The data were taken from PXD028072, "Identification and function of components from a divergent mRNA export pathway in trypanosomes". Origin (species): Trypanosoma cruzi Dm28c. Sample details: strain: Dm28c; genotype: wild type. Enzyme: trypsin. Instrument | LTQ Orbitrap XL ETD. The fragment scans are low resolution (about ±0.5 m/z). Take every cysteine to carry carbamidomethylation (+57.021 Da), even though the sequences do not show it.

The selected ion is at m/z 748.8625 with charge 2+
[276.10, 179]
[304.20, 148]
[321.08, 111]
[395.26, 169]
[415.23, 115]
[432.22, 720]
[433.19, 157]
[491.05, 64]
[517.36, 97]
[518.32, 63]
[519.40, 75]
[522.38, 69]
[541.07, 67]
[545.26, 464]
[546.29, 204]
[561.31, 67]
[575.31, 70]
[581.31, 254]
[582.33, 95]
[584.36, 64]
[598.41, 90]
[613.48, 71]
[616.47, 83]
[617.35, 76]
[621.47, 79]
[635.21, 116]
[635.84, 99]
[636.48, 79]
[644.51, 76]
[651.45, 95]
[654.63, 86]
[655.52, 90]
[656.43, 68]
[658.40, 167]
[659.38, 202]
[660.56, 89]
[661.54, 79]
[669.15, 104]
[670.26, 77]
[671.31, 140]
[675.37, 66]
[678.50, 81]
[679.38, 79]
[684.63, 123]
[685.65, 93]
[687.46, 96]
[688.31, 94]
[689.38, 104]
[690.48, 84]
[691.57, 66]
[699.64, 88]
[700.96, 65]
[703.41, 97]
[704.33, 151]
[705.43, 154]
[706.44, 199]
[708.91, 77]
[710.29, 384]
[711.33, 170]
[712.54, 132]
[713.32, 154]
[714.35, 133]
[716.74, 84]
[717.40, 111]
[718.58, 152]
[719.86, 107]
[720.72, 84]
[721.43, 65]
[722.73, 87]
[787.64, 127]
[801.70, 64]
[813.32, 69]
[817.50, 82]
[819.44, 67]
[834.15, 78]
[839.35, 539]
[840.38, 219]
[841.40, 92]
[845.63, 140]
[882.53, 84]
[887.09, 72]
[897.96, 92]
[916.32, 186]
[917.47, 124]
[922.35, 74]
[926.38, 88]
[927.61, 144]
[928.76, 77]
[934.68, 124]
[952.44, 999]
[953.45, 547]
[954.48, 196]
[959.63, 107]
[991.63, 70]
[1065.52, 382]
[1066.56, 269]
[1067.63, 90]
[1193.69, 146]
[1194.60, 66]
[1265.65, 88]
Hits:
1) [+26.0157]-NYQILEEWYGR (prob. 90%)
Precursor error: +0.6 ppm; Protein match: Amidinotransferase (TCDM_02841, V5B5E2); Organism: Trypanosoma cruzi; Observed mass: 1495.710 Da; Order taken from the database: N1-Y2, G10-R11
Matched peaks: 952.44 = y7, 432.22 = b3, 953.45 = y7 M+1, 839.35 = y6, 545.26 = b4, 710.29 = y5, 1065.52 = y8, 1066.56 = y8 M+1, 581.31 = y4, 840.38 = y6 M+1, 546.29 = b4 M+1, 276.10 = a2, 711.33 = y5 M+1, 395.26 = y3, 658.40 = b5, 433.19 = b3 M+1, 304.20 = b2, 1193.69 = y9, 415.23 = b3-NH3, 582.33 = y4 M+1, 1265.65 = b9, 1194.60 = y9 M+1